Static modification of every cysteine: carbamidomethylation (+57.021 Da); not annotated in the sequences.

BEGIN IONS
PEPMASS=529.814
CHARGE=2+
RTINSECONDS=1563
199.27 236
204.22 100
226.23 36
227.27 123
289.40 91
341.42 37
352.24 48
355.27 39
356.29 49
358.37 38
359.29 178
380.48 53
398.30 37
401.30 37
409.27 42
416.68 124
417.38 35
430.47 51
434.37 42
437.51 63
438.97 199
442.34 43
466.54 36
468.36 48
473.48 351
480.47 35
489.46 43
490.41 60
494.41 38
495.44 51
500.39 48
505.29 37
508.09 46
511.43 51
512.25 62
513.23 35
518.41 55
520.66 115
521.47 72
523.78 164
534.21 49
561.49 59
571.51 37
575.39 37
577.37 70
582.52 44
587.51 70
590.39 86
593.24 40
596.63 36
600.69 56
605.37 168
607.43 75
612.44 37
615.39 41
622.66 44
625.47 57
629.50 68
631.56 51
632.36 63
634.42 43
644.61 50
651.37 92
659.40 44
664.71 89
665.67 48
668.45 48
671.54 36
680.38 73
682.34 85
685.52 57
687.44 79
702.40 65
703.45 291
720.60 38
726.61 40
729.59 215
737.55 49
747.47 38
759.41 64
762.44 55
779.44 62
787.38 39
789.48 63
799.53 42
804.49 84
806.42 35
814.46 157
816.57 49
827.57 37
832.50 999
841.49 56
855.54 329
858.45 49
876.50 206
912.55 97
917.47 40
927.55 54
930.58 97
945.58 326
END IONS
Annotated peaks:
- 204.22: y2
- 590.39: y5
- 703.45: y6
- 832.50: y7
- 416.68: y7²⁺
- 945.58: y8
- 473.48: y8²⁺
- 227.27: b2
- 356.29: b3
- 625.47: b5
- 855.54: b7
- 912.55: b8
- 814.46: y7-H2O
- 927.55: y8-H2O
- 607.43: b5-H2O
- 199.27: a2
- 520.66: parent-H2O²⁺
Top candidate: LLELRTEGK
Confidence in the match: 99%
PTMs: none
Molecular formula: C46H83N13O15
Monoisotopic mass: 1057.6132 Da
Observed mass: 1057.613 Da
Order not shown by the fragments: T6-E7

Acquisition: Sample conditions: run type: fraction series; organism: Candidatus Nanohaloarchaeum antarcticus with Halorubrum lacusprofundi (enrichment co-culture); material: cells (whole cell protein extract); extract: SDS-PAGE gel slice, in-gel trypsin digest; fraction: gel slice 52-95 kDa. enzyme=trypsin. Analysis was carried out on Orbitrap Fusion Lumos. MS2 resolution: low (0.5 m/z tolerance).